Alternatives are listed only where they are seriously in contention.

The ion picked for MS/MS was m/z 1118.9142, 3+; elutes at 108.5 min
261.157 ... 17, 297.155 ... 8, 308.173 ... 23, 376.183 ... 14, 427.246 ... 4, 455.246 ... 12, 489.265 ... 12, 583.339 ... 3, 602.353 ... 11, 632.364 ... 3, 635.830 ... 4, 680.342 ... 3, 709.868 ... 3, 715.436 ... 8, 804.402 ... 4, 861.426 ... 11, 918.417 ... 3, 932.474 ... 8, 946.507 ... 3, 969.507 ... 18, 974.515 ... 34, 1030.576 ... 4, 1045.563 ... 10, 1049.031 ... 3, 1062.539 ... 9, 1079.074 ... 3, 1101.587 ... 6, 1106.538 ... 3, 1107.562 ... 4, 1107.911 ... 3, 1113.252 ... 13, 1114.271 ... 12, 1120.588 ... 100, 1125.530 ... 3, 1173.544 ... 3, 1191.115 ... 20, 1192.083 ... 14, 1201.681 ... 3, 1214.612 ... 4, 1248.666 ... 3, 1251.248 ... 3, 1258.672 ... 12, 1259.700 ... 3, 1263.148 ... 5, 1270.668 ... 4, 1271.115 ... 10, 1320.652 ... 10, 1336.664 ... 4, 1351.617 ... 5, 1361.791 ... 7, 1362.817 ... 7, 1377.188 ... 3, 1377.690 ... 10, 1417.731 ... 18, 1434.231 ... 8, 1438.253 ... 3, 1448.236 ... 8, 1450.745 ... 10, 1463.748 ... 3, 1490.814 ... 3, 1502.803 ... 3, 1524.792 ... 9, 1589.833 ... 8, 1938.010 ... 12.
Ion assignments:
261.157 → y2
376.183 → y3
489.265 → y4
602.353 → y5
715.436 → y6
1030.576 → y9
1258.672 → y11
1502.803 → y13
1589.833 → y14
1938.010 → y18
969.507 → y18²⁺
1191.115 → y22²⁺
1450.745 → y26²⁺
308.173 → b3
455.246 → b4
583.339 → b5
861.426 → b7
974.515 → b8
1270.668 → b11
635.830 → b11²⁺
1417.731 → b12
1049.031 → b19²⁺
1271.115 → b23²⁺
1320.652 → b24²⁺
1377.188 → b25²⁺
1377.690 → y25-H2O²⁺
680.342 → b6-H2O
427.246 → a4
1113.252 → prec-NH3³⁺
297.155 → PQA internal
Best hit: VAHFKDYIPQAFPGGHSMILDSEVLLIDNK (99%)
Chemical formula: C154H236N38O44S
Monoisotopic mass: 3353.7118 Da
Intensity explained: 54%
Bonds covered: 17 of 29
Organism: Homo sapiens
Order not shown by the fragments: V1-H3, D6-Y7, P9-A11, P13-H16, M18-I19, L20-D21, S22-E23, N29-K30

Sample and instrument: Sample: Homo sapiens. Conditions of this sample: treatment: SP1 motif DNA; method: label-free; reduction/alkylation: DTT and iodoacetamide. The digestion used trypsin. Fragmentation type: HCD.